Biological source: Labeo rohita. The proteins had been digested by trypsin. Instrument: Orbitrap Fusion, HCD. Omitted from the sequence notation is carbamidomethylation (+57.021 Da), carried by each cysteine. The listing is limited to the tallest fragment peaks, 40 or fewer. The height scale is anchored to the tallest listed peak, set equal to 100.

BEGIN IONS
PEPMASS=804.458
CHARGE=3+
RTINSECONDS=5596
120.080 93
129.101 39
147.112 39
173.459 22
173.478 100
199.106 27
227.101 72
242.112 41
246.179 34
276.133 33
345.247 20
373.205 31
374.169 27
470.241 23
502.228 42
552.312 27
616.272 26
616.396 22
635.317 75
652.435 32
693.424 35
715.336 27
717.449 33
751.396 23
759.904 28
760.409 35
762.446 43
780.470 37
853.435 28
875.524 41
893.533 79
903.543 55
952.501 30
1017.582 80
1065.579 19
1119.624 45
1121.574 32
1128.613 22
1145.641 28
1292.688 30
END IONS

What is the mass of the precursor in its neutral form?
It is 2410.352 Da, since (m/z − 1.00728) × 3 gives that value.

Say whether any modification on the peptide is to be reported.
Yes. Reportable: acetylation on the N-terminus.

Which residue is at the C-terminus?
K, that is, lysine.

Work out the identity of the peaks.
147.11	y1 +K
246.18	y2 +V
345.25	y3 +V
616.40	y6 +GTL
717.45	y7 +T
903.54	y9 +VS
1017.58	y10 +N
1145.64	y11 +Q
759.90	y14(2+) +PEF
242.11	b2 +(ac)-AQ
693.42	b6
893.53	b8 +SL
1119.62	b10 +PE
129.10	y1-H2O
1128.61	y11-NH3
751.40	y14-NH3(2+)
762.45	b7-H2O
875.52	b8-H2O
199.11	internal PE-CO
227.10	internal PE
276.13	internal FQ
373.21	internal TGTL
374.17	internal PEF
502.23	internal PEFQ
616.27	internal PEFQN
715.34	internal PEFQNV
120.08	immonium F
760.41	y14(2+) iso1

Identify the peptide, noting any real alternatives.
(ac)-AQKPLLSLPEFQNVSTGTLVVK
ID confidence: 99%
Not ruled out: none

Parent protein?
4-trimethylaminobutyraldehyde dehydrogenase (ROHU_014846, A0A498NRW6), residues 2 to 23 (shared; other genes: 1).